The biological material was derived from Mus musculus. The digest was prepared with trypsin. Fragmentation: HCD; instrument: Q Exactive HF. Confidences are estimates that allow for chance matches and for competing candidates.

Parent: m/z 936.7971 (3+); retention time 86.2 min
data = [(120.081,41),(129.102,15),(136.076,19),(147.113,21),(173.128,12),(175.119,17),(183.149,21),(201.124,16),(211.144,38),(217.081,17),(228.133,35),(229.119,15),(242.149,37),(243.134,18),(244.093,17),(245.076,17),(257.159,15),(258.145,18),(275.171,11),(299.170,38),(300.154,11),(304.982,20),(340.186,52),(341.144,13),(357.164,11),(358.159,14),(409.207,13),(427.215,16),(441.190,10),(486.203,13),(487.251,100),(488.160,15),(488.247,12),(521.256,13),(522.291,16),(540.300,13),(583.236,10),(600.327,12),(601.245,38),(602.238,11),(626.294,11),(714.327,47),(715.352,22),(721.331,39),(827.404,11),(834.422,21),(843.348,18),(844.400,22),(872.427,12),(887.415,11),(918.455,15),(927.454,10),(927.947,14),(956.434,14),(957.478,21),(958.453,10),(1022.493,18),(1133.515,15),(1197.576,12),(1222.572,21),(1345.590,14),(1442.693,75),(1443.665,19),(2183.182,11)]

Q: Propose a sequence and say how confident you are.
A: DEDGALILPIESLPMQELEDLPDQK
ID confidence: confident, 99%
Other contenders: nothing close

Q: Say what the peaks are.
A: y1 at 147.113; y2 at 275.171; y4 at 487.251; y5 at 600.327; y6 at 715.352; y7 at 844.400; y8 at 957.478; y12 at 1442.693; b2 at 245.076; b5 at 488.160; b6 at 601.245; b7 at 714.327; b8 at 827.404; y1-H2O at 129.102; y2-H2O at 257.159; y2-NH3 at 258.145; y10-NH3 at 1197.576; b6-H2O at 583.236; a2 at 217.081; int. GAL at 242.149; int. DGA at 244.093; int. PIE at 340.186; int. PDQ at 341.144; int. LED at 358.159; int. PIES at 427.215; int. PMQE at 486.203; int. PIESL at 540.300

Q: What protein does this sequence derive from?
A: Cilia- and flagella-associated protein 65 (Cfap65, Q3V0B4), residues 530 to 554.

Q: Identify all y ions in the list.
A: y1, y2, y4, y5, y6, y7, y8 and y12.